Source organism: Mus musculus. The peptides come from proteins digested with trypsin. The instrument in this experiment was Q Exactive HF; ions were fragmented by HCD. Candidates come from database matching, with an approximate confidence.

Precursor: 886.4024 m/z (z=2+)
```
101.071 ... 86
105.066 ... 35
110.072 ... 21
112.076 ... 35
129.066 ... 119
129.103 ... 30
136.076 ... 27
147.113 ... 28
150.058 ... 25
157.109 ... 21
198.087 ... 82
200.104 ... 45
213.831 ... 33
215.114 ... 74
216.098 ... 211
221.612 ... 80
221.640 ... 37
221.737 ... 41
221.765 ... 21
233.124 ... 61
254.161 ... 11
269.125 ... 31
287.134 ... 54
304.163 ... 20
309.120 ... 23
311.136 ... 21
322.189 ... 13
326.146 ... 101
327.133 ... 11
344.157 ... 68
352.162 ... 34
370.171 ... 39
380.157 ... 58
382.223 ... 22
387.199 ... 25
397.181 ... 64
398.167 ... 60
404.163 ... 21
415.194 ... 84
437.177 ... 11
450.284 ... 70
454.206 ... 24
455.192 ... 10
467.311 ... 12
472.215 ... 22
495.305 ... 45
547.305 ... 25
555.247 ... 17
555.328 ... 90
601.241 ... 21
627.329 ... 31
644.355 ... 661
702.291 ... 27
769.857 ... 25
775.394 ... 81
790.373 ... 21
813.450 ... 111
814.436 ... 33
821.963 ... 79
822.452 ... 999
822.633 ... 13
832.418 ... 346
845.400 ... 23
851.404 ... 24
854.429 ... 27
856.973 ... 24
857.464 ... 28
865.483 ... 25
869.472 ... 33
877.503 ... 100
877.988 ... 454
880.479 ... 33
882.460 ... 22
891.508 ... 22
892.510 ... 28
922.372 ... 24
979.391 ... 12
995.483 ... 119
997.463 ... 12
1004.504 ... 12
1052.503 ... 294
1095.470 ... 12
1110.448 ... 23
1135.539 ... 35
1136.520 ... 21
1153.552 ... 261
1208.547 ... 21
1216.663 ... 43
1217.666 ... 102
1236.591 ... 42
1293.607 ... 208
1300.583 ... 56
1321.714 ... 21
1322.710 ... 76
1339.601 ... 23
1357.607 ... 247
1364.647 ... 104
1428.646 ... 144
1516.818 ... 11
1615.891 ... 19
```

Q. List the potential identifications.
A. GASQAGM(ox)TGYGMPRQIM
Posterior probability: 99%

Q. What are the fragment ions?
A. 101.071 [a2], 129.066 [b2], 136.076 [imm. Y], 150.058 [y1], 198.087 [b3-H2O], 200.104 [internal QA], 216.098 [b3], 254.161 [internal PR], 269.125 [internal ASQ-H2O], 287.134 [internal ASQ], 326.146 [b4-H2O], 327.133 [b4-NH3], 344.157 [b4], 382.223 [internal PRQ], 387.199 [a5], 397.181 [b5-H2O], 398.167 [b5-NH3], 404.163 [internal QAGM(ox)], 415.194 [b5], 454.206 [b6-H2O], 455.192 [b6-NH3], 472.215 [b6], 495.305 [internal PRQI], 547.305 [y4], 601.241 [b7-H2O], 627.329 [y5-NH3], 644.355 [y5], 702.291 [b8-H2O], 769.857 [y14-H2O++], 775.394 [y6], 832.418 [y7], 922.372 [b10-H2O], 979.391 [b11-H2O], 995.483 [y8], 1052.503 [y9], 1135.539 [y10-H2O], 1136.520 [y10-NH3], 1153.552 [y10], 1236.591 [y11-CH4SO], 1293.607 [y12-CH4SO], 1300.583 [y11], 1339.601 [y12-H2O], 1357.607 [y12], 1364.647 [y13-CH4SO], 1428.646 [y13]
Probable co-eluting peptide: RVVAEPVELAQEFRK, charge 2, m/z 886.00; its peaks: 147.113 [y1], 450.284 [y3], 555.328 [b5], 891.508 [y7], 1216.663 [y10], 1321.714 [b12]